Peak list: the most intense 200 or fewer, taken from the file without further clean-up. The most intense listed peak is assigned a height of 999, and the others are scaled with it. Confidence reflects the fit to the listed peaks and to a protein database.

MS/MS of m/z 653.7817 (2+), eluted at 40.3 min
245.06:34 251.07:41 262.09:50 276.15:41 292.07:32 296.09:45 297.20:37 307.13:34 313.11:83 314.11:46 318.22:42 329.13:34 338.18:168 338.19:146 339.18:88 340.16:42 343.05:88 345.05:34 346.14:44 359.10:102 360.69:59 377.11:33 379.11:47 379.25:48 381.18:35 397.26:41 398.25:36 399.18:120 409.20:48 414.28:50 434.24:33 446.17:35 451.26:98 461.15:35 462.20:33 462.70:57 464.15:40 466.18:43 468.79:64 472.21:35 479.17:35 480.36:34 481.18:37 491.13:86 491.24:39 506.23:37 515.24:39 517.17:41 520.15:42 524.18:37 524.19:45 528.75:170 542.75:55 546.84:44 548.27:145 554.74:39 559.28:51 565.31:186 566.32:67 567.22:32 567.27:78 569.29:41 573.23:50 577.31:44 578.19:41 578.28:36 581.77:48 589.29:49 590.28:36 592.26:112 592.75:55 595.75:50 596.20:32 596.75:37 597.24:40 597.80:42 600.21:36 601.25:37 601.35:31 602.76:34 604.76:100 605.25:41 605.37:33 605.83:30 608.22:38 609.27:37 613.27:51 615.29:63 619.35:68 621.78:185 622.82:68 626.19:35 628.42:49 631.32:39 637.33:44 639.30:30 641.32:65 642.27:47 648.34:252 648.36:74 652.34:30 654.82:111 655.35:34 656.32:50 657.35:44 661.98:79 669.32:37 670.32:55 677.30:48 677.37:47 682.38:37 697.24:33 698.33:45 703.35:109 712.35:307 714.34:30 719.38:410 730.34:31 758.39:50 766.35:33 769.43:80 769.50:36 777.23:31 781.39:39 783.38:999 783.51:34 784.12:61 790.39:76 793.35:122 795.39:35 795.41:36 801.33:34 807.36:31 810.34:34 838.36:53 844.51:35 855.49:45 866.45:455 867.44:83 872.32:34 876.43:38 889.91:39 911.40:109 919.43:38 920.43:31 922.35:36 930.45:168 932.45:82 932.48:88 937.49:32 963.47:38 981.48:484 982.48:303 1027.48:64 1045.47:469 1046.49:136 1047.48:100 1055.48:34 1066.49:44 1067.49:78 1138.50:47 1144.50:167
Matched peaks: y6 783.38, y8 1045.47, y7-64 866.45, y6-64 719.38, y5 712.35, y5-64 648.34, y4 565.31, prec-64^2+ 621.78, y2 338.18, y7 930.45, y4-17 548.27, b3-18 359.10, y3 451.26, b3-64 313.11, y8-18 1027.48, b2 262.09, b5-17 578.19, b4 524.18, b2-17 245.06, b3 377.11, y3-17 434.24, y6-17 766.35
ID: NM(+15.99)DFAM(+15.99)NLYR
Certainty: high, 99%
Modified residues: oxidation on M2 and oxidation on M6 | Mass error: +0.5 ppm | Bonds covered: 7 of 9 | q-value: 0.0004 | Precursor neutral mass: 1305.549 Da | Order not fixed by the main ion series: N1-M2, Y9-R10

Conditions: Cleaved with trypsin. Data acquired on timsTOF Pro.